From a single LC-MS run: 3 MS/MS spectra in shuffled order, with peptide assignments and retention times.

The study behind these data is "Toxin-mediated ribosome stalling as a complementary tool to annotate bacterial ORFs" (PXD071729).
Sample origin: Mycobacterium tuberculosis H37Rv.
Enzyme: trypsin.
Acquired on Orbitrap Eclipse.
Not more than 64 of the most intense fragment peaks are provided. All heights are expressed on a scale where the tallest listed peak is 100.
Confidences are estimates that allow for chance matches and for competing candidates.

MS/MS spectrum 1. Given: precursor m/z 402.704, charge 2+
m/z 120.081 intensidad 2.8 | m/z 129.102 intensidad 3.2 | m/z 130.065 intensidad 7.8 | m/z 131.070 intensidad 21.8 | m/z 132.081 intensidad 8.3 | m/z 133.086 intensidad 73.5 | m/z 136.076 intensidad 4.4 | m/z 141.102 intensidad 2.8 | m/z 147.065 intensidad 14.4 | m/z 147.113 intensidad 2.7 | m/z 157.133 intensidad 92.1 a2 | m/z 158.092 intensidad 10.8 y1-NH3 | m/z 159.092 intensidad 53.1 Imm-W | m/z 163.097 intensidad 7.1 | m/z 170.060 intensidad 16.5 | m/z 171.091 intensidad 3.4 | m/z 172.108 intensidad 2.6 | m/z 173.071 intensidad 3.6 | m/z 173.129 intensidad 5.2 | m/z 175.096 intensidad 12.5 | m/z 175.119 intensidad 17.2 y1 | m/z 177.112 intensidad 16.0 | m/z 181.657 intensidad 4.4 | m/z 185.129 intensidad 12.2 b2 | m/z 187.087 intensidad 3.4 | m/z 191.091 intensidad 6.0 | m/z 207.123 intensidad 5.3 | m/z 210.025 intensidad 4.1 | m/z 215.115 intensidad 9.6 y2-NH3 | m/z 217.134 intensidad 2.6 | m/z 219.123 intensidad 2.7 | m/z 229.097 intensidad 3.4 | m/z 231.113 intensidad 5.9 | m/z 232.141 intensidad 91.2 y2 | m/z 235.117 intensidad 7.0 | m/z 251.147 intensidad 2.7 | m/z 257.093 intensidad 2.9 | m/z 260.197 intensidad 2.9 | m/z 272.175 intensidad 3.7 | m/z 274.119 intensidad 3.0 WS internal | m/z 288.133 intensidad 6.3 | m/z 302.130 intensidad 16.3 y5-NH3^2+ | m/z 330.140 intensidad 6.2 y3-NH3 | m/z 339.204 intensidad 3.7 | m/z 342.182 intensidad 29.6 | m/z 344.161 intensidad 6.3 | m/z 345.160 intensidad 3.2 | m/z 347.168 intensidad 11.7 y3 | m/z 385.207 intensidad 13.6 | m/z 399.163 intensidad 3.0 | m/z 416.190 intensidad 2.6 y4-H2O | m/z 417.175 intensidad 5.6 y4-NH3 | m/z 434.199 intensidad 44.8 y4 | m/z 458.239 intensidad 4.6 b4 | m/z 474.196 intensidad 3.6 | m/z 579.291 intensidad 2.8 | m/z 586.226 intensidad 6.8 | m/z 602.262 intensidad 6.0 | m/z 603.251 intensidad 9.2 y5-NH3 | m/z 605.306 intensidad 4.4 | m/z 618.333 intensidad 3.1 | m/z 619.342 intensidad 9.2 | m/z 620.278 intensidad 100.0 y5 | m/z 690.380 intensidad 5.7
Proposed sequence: AIWSDGR (confidence 0.99)
Elution time: 47.3 minutes

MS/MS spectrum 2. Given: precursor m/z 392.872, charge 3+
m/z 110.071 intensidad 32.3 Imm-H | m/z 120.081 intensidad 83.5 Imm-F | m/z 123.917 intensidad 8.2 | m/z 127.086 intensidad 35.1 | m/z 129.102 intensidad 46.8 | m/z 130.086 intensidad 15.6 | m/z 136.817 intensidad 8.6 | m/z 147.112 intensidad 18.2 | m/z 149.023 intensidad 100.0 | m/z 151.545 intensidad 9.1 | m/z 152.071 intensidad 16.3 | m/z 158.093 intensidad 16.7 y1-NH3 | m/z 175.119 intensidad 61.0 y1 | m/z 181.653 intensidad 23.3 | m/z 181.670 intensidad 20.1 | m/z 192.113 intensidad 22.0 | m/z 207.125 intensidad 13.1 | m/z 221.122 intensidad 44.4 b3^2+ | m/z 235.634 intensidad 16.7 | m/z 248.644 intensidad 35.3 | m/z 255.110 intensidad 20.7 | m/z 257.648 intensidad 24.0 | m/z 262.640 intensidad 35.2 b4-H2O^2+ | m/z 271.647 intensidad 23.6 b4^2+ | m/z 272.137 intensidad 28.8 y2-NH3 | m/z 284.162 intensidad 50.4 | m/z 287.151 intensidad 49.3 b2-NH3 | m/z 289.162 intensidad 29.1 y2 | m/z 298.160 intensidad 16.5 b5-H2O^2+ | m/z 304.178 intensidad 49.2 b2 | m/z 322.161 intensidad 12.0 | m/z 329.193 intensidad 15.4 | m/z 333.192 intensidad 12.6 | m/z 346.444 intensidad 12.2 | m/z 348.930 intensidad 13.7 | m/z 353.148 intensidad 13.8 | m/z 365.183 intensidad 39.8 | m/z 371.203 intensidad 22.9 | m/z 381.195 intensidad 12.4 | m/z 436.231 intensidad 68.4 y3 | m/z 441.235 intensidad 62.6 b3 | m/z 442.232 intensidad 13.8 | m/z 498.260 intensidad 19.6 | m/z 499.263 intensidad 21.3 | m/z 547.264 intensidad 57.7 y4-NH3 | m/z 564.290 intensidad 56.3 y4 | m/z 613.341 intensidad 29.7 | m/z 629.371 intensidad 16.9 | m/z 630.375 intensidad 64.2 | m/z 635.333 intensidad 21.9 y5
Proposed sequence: FRHTAQFNR (confidence 0.99)
Elution time: 28.2 minutes

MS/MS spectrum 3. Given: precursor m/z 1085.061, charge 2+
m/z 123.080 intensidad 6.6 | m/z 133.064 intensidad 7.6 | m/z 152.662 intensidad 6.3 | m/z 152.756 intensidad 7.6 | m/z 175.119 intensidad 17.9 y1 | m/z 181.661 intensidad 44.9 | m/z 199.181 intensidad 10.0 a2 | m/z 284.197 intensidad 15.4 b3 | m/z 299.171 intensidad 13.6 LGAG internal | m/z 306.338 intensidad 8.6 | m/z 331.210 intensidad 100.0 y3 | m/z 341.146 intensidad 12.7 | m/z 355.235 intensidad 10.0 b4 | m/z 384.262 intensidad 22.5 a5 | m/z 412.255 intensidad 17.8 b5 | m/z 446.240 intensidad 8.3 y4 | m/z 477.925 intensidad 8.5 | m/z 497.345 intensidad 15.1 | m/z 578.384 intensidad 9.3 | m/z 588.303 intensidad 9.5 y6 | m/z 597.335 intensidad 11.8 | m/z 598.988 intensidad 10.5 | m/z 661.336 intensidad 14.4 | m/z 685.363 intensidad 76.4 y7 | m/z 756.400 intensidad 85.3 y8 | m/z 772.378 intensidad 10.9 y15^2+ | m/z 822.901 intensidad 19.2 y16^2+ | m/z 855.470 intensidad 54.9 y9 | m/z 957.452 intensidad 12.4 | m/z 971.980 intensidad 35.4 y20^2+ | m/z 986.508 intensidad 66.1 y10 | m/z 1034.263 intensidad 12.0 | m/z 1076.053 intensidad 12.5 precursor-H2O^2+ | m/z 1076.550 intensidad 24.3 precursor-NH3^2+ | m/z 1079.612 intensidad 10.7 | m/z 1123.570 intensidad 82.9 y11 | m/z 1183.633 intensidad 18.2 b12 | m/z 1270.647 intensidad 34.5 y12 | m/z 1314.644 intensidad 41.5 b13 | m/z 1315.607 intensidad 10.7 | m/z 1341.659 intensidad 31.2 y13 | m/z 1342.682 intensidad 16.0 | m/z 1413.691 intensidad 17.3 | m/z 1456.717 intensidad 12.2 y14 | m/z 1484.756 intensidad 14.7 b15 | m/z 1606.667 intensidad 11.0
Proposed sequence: LLGAGITSDAFHMVAPAADGVR (confidence 0.99)
Elution time: 99.3 minutes